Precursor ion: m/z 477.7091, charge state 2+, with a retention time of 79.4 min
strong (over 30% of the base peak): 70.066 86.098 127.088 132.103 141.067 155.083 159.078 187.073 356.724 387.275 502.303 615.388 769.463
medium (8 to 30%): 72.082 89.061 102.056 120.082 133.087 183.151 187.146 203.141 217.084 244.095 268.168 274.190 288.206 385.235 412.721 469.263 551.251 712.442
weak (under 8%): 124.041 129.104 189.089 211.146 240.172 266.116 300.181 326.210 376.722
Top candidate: SEDDFASAL, probability 80%
Observed mass: 953.404 Da
Marked peaks: 86.098 -> immonium L/I | 102.056 -> immonium E | 120.082 -> immonium F | 132.103 -> y1+ | 189.089 -> a2+ | 203.141 -> y2+ | 217.084 -> b2+

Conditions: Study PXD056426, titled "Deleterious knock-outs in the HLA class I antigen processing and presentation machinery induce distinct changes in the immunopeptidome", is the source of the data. Material from Homo sapiens was analysed. The sample: strain: HAP1; material: cultured cells; extract: HLA class I immunopeptides (W6/32 immunoprecipitation). The peptides were analyzed without enzymatic digestion. MS2 spectra: HCD, acquired on Q Exactive HF.